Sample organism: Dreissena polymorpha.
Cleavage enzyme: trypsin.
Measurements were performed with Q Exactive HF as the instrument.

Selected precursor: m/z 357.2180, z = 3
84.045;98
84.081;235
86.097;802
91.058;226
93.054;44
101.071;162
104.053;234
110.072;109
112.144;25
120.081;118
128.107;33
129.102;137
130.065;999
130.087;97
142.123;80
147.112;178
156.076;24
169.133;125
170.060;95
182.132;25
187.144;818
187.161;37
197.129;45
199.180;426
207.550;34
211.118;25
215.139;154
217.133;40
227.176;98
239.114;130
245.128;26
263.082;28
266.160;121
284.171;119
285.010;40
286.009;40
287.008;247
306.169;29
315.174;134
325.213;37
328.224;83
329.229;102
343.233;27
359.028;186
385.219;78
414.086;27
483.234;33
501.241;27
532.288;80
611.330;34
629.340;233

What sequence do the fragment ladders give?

In neutral form, the 3+ precursor at m/z 357.2180 has a mass of 1068.632 Da.

Take water plus a proton (19.018) as the start and read the y series from the C-terminus:
y1 147.112: +128.094 = K
y2 284.171: +137.059 = H
y3 385.219: +101.048 = T
y4 532.288: +147.069 = F
y5 629.340: +97.052 = P
Subtract the last y ion from the whole peptide (MH+): 440.30 = an unresolved gap

Series: b; read from: N-terminus; start: a proton (1.007):
b2 215.139: +214.132 = a gap that may be L/I + T (this step gives no order)
b3 328.224: +113.085 = L/I

Across the two ladders, b 328.224 to the complement of y 629.340: 113.08 = L/I

These singly charged ions give only part of the sequence: [214.132 Da]LLPFTHK. I and L are not distinguished.

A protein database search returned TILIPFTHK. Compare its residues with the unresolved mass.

- TI: calculated 214.132, observed 214.132
Total: 1068.633 Da calculated, 1068.632 Da from the precursor.

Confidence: 0.99
Explained peaks: 147.112 = y1 | 284.171 = y2 | 385.219 = y3 | 532.288 = y4 | 629.340 = y5 | 315.174 = y5++ | 215.139 = b2 | 328.224 = b3 | 129.102 = y1-H2O | 130.087 = y1-NH3 | 266.160 = y2-H2O | 611.330 = y5-H2O | 306.169 = y5-H2O++ | 197.129 = b2-H2O | 187.144 = a2 | 199.180 = int(IL-CO) | 211.118 = int(TH-CO) | 217.133 = int(PF-CO) | 227.176 = int(IL) | 239.114 = int(TH) | 245.128 = int(PF) | 483.234 = int(PFTH) | 84.081 = imm(K-NH3) | 86.097 = imm(L/I) | 110.072 = imm(H) | 120.081 = imm(F)